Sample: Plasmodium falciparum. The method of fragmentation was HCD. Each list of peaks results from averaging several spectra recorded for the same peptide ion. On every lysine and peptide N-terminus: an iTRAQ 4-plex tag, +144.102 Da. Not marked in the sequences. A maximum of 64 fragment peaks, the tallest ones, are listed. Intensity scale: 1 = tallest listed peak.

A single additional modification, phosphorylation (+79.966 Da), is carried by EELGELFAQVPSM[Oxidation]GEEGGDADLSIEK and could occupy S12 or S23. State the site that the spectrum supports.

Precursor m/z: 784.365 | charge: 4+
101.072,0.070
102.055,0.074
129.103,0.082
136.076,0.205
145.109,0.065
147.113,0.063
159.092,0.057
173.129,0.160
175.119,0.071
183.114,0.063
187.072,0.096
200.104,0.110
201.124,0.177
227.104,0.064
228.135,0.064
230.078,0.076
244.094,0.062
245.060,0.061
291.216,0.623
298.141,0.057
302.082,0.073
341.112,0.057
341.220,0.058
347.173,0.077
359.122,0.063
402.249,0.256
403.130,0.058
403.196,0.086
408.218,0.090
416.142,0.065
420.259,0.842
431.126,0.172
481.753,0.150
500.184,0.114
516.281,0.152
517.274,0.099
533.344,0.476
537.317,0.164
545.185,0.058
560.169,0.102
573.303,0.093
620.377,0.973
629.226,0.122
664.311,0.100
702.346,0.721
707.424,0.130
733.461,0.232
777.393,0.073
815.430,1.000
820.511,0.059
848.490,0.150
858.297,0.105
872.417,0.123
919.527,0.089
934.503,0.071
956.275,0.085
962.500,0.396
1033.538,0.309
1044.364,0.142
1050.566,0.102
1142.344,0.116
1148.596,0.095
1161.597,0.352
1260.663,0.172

The site of modification is S12; the peptide is EELGELFAQVPS[Phospho]M[Oxidation]GEEGGDADLSIEK. Placement on S12 fits y4 at 620.377, y5 at 733.461 and y6 at 848.490; placement on S23 does not.

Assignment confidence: near certain, 99%
Marked peaks: y1 at 291.22 | y2 at 420.26 | y3 at 533.34 | y4 at 620.38 | y5 at 733.46 | y6 at 848.49 | y7 at 919.53 | y10 at 1148.60 | b2 at 403.20 | b3 at 516.28 | b4 at 573.30 | b5 at 702.35 | b6 at 815.43 | b7 at 962.50 | b8 at 1033.54 | b9 at 1161.60 | b10 at 1260.66 | y2-H2O at 402.25 | a7 at 934.50 | int(LS-CO) at 173.13 | int(LS-H2O) at 183.11 | int(GE) at 187.07 | int(AQ) at 200.10 | int(LS) at 201.12 | int(QV) at 228.14 | int(GGD) at 230.08 | int(EGG) at 244.09 | int(FAQ) at 347.17 | int(EGGD) at 359.12 | Imm-Q at 101.07 | Imm-E at 102.06 | cleaved tag at 145.11